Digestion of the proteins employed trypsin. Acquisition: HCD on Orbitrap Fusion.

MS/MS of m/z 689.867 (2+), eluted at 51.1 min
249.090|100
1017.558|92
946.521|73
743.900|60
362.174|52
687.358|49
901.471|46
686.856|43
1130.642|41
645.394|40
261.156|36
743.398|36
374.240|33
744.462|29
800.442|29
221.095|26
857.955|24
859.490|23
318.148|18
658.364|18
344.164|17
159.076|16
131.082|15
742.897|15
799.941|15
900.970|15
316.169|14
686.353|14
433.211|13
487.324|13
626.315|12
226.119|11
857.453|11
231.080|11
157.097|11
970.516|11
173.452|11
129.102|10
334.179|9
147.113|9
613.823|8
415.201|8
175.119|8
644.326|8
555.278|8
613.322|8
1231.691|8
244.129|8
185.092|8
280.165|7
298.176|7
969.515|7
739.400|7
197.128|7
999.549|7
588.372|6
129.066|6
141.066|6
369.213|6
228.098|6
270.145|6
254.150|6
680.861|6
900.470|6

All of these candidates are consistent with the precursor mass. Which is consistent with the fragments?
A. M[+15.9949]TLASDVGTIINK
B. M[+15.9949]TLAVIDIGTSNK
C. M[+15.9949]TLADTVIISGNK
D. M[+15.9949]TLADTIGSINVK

A = M[+15.9949]TLASDVGTIINK. Matches among the b and y ions: 15 for A, 9 for B, 9 for C and 8 for D.

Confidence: almost certain, 99%
Fragment ions: y1-H2O (129.10); internal AS-CO (131.08); internal AS-H2O (141.07); y1 (147.11); internal VG (157.10); internal AS (159.08); b2-CH4SO (185.09); a2 (221.10); b2-H2O (231.08); y2-NH3 (244.13); b2 (249.09); y2 (261.16); b3-CH4SO (298.18); a3 (334.18); b3-H2O (344.16); b3 (362.17); b4-CH4SO (369.21); y3 (374.24); b4-H2O (415.20); b4 (433.21); y4 (487.32); y5 (588.37); y6 (645.39); parent-H2O++ (680.86); y7 (744.46); y8 (859.49); y9 (946.52); y10-H2O (999.55); y10 (1017.56); y11 (1130.64); y12 (1231.69)